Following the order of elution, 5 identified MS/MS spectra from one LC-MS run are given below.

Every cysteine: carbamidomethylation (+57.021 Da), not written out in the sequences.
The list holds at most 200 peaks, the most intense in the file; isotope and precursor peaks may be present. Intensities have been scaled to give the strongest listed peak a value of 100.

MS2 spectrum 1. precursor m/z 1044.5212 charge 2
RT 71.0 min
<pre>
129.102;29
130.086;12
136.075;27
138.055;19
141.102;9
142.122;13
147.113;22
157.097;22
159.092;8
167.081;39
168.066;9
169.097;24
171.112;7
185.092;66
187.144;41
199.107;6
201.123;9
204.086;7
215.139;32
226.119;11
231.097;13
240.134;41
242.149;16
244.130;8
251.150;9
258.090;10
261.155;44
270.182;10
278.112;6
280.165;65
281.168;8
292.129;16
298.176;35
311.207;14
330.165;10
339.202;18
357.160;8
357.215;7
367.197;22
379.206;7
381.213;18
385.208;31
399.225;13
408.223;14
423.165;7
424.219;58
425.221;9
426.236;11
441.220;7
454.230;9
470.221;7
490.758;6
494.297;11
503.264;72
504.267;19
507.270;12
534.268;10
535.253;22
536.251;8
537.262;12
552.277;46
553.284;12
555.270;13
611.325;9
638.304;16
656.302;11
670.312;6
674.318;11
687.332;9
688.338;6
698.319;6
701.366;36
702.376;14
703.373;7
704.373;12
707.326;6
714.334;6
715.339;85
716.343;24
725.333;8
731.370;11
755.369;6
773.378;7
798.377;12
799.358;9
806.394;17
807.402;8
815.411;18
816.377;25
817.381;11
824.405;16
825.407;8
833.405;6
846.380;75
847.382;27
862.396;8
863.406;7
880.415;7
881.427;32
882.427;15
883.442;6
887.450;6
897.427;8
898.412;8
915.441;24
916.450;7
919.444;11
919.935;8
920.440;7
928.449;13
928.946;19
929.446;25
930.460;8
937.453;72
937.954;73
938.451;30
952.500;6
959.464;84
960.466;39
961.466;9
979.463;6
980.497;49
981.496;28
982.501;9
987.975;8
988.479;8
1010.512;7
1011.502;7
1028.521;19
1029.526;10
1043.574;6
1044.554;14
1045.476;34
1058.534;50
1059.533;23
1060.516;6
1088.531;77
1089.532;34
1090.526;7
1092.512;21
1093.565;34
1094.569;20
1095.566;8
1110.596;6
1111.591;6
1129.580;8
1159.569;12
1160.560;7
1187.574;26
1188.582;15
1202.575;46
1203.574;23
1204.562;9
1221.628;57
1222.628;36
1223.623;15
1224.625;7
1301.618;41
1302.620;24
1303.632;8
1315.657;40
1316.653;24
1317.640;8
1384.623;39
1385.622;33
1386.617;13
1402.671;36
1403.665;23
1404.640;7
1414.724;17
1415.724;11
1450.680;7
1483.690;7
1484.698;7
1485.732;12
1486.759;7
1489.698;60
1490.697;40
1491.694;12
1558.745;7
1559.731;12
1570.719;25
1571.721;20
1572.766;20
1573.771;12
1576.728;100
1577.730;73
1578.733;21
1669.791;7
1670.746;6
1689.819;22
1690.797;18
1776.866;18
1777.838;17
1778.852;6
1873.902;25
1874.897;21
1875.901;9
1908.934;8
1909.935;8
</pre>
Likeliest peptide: ITPSLSSTNEVLMYQYNK
Probability: 99%
Other possibilities: none in contention
Bond coverage: 16 of 17; Taxon: Dicentrarchus labrax
Fragment ions:
ion	m/z
y13	1576.728
y5	715.339
y7	959.464
y6	846.380
y16^2 isotope	937.954
y13 isotope	1577.730
y16^2	937.453
internal PS	185.092
internal PSL-18	280.165
y12	1489.698
y3	424.219
y8	1058.534
y4	552.277
y2	261.155
a2	187.144
y10	1301.618
y12 isotope	1490.697
internal PS-18	167.081
y7 isotope	960.466
y11	1402.671
internal PSL	298.176
b2	215.139
internal PSLS	385.208
y16^2 2nd isotope	938.451
y1-18	129.102
y6 isotope	847.382
imm Y	136.075
y9	1187.574
y16	1873.902
y5 isotope	716.343
y10 isotope	1302.620
y11 isotope	1403.665
y8 isotope	1059.533
y1	147.113
y14	1689.819
internal PS-28	157.097
y4-17	535.253
y13 2nd isotope	1578.733
y16 isotope	1874.897
y16-17^2	928.946
b4-18	381.213
internal YQ	292.129
y9 isotope	1188.582
b4	399.225
y16-18^2	928.449
y1-17	130.086
y12 2nd isotope	1491.694
y4 isotope	553.284
b5-18	494.297
y4-18	534.268
y16 2nd isotope	1875.901
y7 2nd isotope	961.466
internal SL	201.123
y3 isotope	425.221
y17^2	987.975
y17^2 isotope	988.479
y2-17	244.130
b11	1129.580
y10 2nd isotope	1303.632
internal LMYQ	536.251
internal PSL-18 isotope	281.168
internal TP-28	171.112
y15-17^2	880.415
internal TP	199.107
y5-17	698.319
internal YN	278.112
y17-17^2	979.463
Apparently also in the isolation window: IHQQMSVGVLQPAAVSVYEYNNPTPCVK [z=3] - b2 251.150, b3 379.206, y4 503.264, b4 507.270, b5 638.304, y6 701.366, y7 815.411, b7 824.405, b8 881.427, y8 929.446, b9 980.497, y9 1092.512, y11 1384.623, y12 1483.690, y13 1570.719, y14 1669.791

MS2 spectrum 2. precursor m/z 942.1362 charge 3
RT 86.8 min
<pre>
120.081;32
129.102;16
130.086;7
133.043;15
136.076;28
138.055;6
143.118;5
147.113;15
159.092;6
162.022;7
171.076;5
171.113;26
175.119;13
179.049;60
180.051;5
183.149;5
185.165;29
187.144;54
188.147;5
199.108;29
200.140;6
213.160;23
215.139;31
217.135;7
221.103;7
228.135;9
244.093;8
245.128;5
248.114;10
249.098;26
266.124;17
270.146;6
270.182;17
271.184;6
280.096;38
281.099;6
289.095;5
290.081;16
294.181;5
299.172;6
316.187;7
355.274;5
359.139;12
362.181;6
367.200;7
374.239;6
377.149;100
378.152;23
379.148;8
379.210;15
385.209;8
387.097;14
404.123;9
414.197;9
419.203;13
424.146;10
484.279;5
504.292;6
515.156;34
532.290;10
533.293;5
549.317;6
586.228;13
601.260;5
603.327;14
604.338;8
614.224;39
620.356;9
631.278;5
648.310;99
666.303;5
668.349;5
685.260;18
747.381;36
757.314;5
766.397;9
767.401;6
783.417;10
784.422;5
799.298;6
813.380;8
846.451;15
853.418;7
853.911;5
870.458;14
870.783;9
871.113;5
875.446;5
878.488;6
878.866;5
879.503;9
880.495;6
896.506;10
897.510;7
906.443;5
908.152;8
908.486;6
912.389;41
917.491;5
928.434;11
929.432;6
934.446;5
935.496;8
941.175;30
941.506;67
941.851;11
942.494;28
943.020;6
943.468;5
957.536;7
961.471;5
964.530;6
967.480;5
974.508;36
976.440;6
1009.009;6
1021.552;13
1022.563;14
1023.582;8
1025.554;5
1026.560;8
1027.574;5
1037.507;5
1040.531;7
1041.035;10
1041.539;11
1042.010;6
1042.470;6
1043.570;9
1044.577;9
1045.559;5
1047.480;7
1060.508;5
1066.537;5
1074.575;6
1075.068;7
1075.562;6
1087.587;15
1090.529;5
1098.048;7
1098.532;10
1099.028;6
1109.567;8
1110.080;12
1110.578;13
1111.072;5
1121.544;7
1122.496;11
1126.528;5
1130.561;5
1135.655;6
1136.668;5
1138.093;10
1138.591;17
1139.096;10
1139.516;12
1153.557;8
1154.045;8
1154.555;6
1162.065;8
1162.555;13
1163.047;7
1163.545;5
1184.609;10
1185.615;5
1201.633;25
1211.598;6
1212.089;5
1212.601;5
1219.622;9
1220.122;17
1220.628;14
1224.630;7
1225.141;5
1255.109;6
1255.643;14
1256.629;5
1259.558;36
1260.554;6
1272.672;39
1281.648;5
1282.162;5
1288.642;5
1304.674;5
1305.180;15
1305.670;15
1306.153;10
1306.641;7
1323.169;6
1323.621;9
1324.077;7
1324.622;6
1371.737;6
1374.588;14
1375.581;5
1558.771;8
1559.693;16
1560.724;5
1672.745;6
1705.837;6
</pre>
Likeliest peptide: TLTSVQDFNLFSSEAYGPAKNLM(+15.99)FK
Probability: 90%
Other possibilities: none in contention
Bond coverage: 15 of 24
Fragment ions:
ion	m/z
a2	187.144
imm F	120.081
b2	215.139
imm Y	136.076
y1-18	129.102
y1	147.113
y11	1255.643
y9 isotope	1022.563
y9	1021.552
y18^2 2nd isotope	1041.539
y18^2 isotope	1041.035
y10	1184.609
y14	1558.771
y20-17^2	1153.557
y20^2	1162.065
b4-18	385.209
y18^2	1040.531
y19^2	1098.048
y1-17	130.086
b3	316.187
y15^2	853.418
y22^2	1255.109
y8	964.530
y15	1705.837
y21^2	1211.598
y21^2 isotope	1212.089
y2	294.181
b5-18	484.279
y10 isotope	1185.615
a2 isotope	188.147
y5	668.349
Apparently also in the isolation window: VILGQDPDAYFGDFEAK [z=2] - b2 213.160, y7 813.380, y8 976.440, y9 1047.480, y11 1259.558, y12 1374.588, y15 1672.745

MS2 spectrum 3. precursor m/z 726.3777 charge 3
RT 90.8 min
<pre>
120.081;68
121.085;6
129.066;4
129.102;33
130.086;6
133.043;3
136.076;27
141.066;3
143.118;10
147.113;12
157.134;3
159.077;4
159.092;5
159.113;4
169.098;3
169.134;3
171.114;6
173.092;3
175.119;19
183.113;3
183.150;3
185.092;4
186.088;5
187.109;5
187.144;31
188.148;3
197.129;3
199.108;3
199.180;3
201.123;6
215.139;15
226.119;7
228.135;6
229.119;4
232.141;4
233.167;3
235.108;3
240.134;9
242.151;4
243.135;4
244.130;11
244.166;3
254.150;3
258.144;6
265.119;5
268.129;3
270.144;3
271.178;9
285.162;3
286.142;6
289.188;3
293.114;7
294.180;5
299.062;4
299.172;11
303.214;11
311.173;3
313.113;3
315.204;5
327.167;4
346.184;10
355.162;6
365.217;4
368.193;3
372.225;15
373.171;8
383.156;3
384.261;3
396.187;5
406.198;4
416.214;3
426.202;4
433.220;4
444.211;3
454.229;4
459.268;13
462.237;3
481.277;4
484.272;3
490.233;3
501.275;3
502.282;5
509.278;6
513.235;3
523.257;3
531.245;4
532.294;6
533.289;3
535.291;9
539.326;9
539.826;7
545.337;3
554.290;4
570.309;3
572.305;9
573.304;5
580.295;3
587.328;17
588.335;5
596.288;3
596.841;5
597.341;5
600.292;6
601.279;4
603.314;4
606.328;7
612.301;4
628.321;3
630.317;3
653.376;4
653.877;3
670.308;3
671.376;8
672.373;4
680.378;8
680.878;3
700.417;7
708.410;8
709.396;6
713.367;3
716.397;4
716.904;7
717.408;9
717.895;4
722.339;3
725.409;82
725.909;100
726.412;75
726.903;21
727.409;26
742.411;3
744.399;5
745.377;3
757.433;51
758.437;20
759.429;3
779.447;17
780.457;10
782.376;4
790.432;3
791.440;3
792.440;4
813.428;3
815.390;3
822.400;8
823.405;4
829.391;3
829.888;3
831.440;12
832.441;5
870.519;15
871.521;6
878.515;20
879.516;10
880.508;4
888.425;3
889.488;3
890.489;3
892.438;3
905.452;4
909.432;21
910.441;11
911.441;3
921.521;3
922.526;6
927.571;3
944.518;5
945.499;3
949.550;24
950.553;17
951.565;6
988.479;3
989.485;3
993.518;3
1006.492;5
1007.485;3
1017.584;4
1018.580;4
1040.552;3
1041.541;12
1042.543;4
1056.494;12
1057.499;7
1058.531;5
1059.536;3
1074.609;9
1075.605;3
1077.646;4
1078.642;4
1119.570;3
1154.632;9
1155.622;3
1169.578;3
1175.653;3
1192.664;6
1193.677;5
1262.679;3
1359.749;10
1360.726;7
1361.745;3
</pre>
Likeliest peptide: DGISASVSTPSTGFLGLQLNGR
Probability: 99%
Other possibilities: none in contention
Bond coverage: 18 of 21; Taxon: Dicentrarchus labrax
Fragment ions:
ion	m/z
imm F	120.081
y7	757.433
y7 isotope	758.437
y1	175.119
y5	587.328
y8	870.519
y4	459.268
internal GLQ	299.172
y13	1359.749
y3	346.184
y10	1074.609
y13-18^2	671.376
y13^2	680.378
b4	373.171
y6	700.417
b3	286.142
y8 isotope	871.521
b4-18	355.162
imm F isotope	121.085
a3	258.144
y5 isotope	588.335
b7-18	612.301
y2	232.141
y9 isotope	1018.580
b5-18	426.202
b6	531.245
y9	1017.584
internal PSTGFL	603.314
b7	630.317
y5-17	570.309
b5	444.211
y13^2 isotope	680.878
a5	416.214
y12	1262.679
internal PSTGF	490.233
y11	1175.653
b3-18	268.129
b6-18	513.235
y10 isotope	1075.605

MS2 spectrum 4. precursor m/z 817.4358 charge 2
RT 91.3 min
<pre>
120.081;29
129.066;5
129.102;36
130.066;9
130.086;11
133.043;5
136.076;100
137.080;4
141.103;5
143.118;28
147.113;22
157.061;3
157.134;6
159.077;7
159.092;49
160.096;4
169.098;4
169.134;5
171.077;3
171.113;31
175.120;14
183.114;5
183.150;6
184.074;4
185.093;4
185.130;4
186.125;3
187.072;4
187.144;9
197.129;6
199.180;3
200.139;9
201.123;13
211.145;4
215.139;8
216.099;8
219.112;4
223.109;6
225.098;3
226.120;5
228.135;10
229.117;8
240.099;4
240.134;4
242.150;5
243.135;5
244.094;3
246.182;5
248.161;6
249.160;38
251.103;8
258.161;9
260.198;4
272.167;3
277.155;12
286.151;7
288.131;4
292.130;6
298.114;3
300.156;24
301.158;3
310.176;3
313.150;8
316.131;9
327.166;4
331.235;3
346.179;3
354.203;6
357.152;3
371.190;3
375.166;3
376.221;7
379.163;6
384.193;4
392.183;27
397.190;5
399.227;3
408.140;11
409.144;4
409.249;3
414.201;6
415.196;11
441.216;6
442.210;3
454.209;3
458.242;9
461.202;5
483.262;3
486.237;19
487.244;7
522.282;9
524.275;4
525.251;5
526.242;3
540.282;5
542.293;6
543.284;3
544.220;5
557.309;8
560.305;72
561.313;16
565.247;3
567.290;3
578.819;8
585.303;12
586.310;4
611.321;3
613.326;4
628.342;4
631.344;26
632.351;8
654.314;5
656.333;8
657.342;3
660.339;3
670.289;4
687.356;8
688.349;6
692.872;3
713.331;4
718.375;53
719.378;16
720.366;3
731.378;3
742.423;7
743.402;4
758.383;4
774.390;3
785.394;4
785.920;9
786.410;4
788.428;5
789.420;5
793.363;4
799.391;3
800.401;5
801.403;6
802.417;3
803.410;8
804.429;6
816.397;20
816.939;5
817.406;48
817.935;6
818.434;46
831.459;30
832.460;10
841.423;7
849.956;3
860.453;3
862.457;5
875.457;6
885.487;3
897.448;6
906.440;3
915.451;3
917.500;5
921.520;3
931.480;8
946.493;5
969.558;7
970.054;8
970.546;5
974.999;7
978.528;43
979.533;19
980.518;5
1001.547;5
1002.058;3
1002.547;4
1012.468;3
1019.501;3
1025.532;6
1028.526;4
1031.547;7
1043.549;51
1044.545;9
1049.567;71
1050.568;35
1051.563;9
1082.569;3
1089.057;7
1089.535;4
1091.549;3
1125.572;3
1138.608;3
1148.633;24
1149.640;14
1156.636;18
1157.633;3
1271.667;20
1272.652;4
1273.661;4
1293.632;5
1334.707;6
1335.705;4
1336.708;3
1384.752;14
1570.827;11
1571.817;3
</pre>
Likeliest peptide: GLEWVAFISAPSGATK
Probability: 99%
Other possibilities: none in contention
Bond coverage: 12 of 15; Taxon: Dicentrarchus labrax
Fragment ions:
ion	m/z
y6	560.305
y11	1049.567
y8	718.375
imm W	159.092
y10	978.528
y1-18	129.102
y11 isotope	1050.568
b2	171.113
y9	831.459
imm F	120.081
a2	143.118
y7	631.344
b3	300.156
y12	1148.633
y1	147.113
b4	486.237
y10 isotope	979.533
y8 isotope	719.378
y6 isotope	561.313
y12 isotope	1149.640
internal IS	201.123
b5	585.303
internal EWV	415.196
y1-17	130.086
y9 isotope	832.460
a4	458.242
internal EW	316.131
y11 2nd isotope	1051.563
b7	803.410
internal SGA	216.099
internal LE-28	215.139
a5	557.309
internal APSG	313.150
y7 isotope	632.351
internal SA	159.077
y4	376.221
b4 isotope	487.244
y11-18	1031.547
y6-18	542.293
internal PSGAT	414.201
y2	248.161
y13	1334.707
internal LE	243.135
internal GA	129.066
internal EWV-18	397.190
internal IS-18	183.114
internal AP-28	141.103
imm W isotope	160.096
y13 isotope	1335.705
internal AP	169.098
y7-18	613.326
b5 isotope	586.310
internal PS	185.093
internal AF	219.112
b7-18	785.394
b5-18	567.290
y13 2nd isotope	1336.708
b3 isotope	301.158
y6-17	543.284

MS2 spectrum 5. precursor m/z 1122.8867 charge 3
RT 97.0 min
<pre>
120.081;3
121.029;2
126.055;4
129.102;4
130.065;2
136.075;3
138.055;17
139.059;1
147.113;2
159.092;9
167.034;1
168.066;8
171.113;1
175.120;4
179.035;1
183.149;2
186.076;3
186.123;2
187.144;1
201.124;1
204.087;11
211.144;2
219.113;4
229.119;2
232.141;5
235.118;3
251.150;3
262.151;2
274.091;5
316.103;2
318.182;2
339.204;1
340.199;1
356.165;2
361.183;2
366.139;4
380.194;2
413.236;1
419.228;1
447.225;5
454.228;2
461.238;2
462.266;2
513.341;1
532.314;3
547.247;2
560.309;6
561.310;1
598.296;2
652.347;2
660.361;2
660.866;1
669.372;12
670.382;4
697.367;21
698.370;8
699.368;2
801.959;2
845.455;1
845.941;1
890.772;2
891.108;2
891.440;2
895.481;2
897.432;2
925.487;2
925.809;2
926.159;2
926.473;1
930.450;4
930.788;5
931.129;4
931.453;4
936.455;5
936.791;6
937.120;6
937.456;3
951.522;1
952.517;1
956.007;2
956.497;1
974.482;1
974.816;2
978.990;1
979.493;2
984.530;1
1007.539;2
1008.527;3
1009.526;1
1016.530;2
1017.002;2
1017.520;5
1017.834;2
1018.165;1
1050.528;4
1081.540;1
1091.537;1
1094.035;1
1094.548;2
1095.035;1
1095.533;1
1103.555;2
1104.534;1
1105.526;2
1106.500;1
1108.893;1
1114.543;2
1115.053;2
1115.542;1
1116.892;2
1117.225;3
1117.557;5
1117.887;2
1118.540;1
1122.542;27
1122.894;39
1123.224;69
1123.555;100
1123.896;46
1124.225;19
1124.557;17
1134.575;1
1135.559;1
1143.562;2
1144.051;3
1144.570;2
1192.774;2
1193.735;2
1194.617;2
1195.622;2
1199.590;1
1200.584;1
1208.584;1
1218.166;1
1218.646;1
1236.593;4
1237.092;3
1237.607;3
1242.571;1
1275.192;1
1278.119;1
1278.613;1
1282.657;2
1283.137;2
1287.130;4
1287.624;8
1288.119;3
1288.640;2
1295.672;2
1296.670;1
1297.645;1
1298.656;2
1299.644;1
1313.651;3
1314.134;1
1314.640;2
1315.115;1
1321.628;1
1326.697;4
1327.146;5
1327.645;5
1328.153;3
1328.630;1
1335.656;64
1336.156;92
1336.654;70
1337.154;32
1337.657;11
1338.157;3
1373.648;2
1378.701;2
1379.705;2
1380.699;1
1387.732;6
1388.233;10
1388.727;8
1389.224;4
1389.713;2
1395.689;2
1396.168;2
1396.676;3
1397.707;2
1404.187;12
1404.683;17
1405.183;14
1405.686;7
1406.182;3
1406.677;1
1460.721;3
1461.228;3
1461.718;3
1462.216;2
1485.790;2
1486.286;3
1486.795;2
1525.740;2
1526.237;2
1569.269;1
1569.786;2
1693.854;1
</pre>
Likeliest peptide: FAVELHPTGEVTEYTATVAYELLREGEEGR
Probability: 90%
Other possibilities: none in contention
Bond coverage: 14 of 29; Taxon: Dicentrarchus labrax
Fragment ions:
ion	m/z
p^3 2nd isotope	1123.555
y24^2 isotope	1336.156
y24^2 2nd isotope	1336.654
p^3 isotope	1123.224
y24^2	1335.656
p^3 3rd isotope	1123.896
p^3	1122.894
y24^2 3rd isotope	1337.154
b6	697.367
y25^2 isotope	1404.683
y25^2 2nd isotope	1405.183
y25^2	1404.187
a6	669.372
b6 isotope	698.370
y23^2 isotope	1287.624
y25^2 3rd isotope	1405.686
b5	560.309
b4	447.225
p-18^3 2nd isotope	1117.557
y24-17^2	1327.146
y2	232.141
y24-17^2 isotope	1327.645
y23^2	1287.130
a6 isotope	670.382
b2	219.113
y1	175.120
y22^2	1236.593
y22^2 isotope	1237.092
imm F	120.081
p-18^3 isotope	1117.225
y23^2 2nd isotope	1288.119
a5	532.314
y26^2 isotope	1461.228
imm Y	136.075
y24-17^2 2nd isotope	1328.153
y26^2 2nd isotope	1461.718
y26^2	1460.721
b3	318.182
y17^2 isotope	979.493
p-18^3 3rd isotope	1117.887
internal ELH	380.194
y26^2 3rd isotope	1462.216
b8	895.481
y3	361.183
b6 2nd isotope	699.368
y5	547.247
p-18^3	1116.892
y20^2	1143.562
y23-18^2 isotope	1278.613
y17^2	978.990
y21-17^2	1199.590
y20-18^2	1134.575
b5 isotope	561.310
y19^2	1094.035
b10	1081.540
a4	419.228
y23-18^2	1278.119

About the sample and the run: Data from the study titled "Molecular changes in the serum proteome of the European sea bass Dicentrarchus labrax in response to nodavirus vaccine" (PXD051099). Source species: Dicentrarchus labrax. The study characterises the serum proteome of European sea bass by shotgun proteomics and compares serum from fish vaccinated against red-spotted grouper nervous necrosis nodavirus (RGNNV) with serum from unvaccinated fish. Digestion: trypsin. MS/MS acquired on Orbitrap Exploris 480.